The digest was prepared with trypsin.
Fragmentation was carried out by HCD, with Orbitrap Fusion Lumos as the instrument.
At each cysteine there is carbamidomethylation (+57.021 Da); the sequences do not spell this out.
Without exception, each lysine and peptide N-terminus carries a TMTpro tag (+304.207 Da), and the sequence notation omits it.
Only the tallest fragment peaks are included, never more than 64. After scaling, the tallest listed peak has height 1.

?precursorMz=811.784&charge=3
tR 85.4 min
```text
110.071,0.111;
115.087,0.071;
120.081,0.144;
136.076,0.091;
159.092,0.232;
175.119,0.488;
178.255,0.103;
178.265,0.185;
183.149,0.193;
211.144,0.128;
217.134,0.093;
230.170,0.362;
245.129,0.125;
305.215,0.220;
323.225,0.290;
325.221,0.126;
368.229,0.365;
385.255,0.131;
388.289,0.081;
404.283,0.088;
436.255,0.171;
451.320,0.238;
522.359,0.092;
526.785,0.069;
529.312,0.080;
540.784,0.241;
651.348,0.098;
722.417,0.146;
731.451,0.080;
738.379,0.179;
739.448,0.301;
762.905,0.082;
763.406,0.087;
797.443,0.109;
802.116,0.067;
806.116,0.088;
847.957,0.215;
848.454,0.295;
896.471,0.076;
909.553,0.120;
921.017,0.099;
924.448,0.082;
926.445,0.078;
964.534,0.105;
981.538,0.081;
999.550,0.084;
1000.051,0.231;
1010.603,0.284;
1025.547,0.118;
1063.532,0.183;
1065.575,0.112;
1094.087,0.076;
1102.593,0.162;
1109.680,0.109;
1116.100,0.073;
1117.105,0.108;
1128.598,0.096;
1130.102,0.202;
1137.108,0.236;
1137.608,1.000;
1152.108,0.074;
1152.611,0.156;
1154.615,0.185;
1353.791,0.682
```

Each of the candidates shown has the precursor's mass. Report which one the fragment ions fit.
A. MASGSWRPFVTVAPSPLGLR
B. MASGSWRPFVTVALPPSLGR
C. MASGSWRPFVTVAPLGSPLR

C, MASGSWRPFVTVAPLGSPLR. Looking at matched b and y ions, we get 16 for A, 16 for B and 18 for C.

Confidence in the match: high
Annotation:
m/z 120.081: imm F
m/z 159.092: imm W
m/z 175.119: y1
m/z 183.149: PL-CO internal
m/z 211.144: PL internal
m/z 217.134: PF-CO internal
m/z 245.129: PF internal
m/z 305.215: cleaved tag
m/z 368.229: y3-NH3
m/z 385.255: y3
m/z 436.255: b1
m/z 529.312: y5
m/z 540.784: b7(2+)
m/z 651.348: b4
m/z 722.417: y7-NH3
m/z 738.379: b5
m/z 739.448: y7
m/z 762.905: b11(2+)
m/z 763.406: b11(2+) isotope
m/z 806.116: prec-NH3(3+)
m/z 847.957: b13(2+)
m/z 848.454: b13(2+) isotope
m/z 896.471: b14(2+)
m/z 909.553: y9
m/z 924.448: b6
m/z 981.538: b16(2+)
m/z 999.550: y19(2+)
m/z 1010.603: y10
m/z 1063.532: b7-NH3
m/z 1109.680: y11
m/z 1353.791: y13